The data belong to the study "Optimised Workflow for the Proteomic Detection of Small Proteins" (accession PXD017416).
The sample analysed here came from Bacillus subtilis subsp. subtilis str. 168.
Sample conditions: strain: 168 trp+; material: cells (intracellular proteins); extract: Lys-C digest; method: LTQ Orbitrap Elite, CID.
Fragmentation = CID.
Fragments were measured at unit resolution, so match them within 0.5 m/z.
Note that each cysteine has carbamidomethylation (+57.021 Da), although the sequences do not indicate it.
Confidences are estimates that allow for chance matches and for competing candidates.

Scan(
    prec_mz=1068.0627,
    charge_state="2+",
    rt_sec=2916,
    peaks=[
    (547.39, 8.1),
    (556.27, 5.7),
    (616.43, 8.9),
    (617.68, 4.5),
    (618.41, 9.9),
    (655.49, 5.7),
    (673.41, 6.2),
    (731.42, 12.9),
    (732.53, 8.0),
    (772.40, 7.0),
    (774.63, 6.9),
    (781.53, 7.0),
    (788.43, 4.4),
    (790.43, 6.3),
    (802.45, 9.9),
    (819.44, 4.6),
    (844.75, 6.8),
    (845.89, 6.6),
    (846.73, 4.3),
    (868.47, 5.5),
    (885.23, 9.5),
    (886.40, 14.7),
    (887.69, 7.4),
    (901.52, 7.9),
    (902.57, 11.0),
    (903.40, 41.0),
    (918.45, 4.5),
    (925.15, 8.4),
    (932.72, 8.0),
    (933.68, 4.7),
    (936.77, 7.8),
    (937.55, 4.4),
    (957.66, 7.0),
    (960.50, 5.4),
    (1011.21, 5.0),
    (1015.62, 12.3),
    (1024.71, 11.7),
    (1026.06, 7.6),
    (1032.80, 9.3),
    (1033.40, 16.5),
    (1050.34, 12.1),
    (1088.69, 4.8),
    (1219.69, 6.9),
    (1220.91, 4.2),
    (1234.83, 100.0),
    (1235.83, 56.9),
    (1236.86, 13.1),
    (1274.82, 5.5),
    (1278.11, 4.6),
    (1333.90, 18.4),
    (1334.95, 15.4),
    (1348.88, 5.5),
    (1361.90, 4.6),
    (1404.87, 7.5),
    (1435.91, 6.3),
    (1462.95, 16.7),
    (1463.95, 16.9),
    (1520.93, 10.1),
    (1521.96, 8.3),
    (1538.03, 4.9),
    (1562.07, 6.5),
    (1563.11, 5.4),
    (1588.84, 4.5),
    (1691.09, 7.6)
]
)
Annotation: 616.43 y6, 774.63 y8, 887.69 y9, 1024.71 y10, 1234.83 y12, 1333.90 y13, 1462.95 y14, 1562.07 y15, 781.53 y15²⁺, 1691.09 y16, 902.57 y17²⁺, 802.45 b7, 901.52 b8, 1361.90 b12, 1015.62 y19-H2O²⁺, 556.27 b5-H2O, 1235.83 y12 13C, 1334.95 y13 13C, 1463.95 y14 13C, 1563.11 y15 13C
Proposed peptides:
- SEDIEVEVPIHLTGEAIGVK | secure
Bonds covered: 10 of 19 | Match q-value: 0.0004 | Taxon: Bacillus subtilis | Neutral mass: 2134.111 Da | Peptide ends: one end was not made by the enzyme